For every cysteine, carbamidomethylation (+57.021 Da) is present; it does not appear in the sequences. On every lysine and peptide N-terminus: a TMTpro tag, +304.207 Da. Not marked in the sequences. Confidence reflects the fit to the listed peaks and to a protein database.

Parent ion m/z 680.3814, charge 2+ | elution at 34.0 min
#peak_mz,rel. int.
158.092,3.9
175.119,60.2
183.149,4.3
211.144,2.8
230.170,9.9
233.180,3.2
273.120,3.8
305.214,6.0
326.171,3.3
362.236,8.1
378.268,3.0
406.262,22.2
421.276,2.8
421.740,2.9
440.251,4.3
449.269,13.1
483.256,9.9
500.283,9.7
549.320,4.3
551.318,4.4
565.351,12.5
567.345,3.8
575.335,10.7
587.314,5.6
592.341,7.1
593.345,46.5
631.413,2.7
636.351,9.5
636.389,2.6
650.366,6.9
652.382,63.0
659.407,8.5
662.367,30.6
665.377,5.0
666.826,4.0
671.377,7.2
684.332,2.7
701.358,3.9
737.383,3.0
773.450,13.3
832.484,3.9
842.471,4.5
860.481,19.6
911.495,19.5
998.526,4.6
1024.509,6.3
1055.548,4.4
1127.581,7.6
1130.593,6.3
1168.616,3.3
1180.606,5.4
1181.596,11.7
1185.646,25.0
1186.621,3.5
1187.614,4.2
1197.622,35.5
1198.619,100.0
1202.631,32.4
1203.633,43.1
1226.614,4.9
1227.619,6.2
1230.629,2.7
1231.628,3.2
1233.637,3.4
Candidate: GSPLNSPLDR - 0.99
Monoisotopic mass: 1358.7479 Da; Bond coverage: 6 of 9; From protein: Protein phosphatase 1 regulatory subunit 29 (Elfn2, Q68FM6); Residues: 670-679; Species: Mus musculus; Measured neutral mass: 1358.748 Da
Annotated peaks:
  158.092 y(1)-NH3
  175.119 y(1)
  273.120 y(2)-NH3
  305.214 tag ion
  326.171 int. PLD
  362.236 b(1)
  421.276 a(2)
  449.269 b(2)
  483.256 y(4)-NH3
  500.283 y(4)
  587.314 y(5)
  631.413 a(4)
  659.407 b(4)
  671.377 prec-H2O(2+)
  684.332 y(6)-NH3
  701.358 y(6)
  773.450 b(5)
  832.484 a(6)
  842.471 b(6)-H2O
  860.481 b(6)
  911.495 y(8)
  998.526 y(9)
  1168.616 b(9)-NH3
  1185.646 b(9)

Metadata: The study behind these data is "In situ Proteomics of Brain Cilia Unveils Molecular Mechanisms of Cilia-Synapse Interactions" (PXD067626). The biological source of the sample is Mus musculus. Sample details: extract: streptavidin-enriched biotinylated proteins; fraction: fraction 6. The peptides result from digestion with trypsin. Ions fragmented via HCD.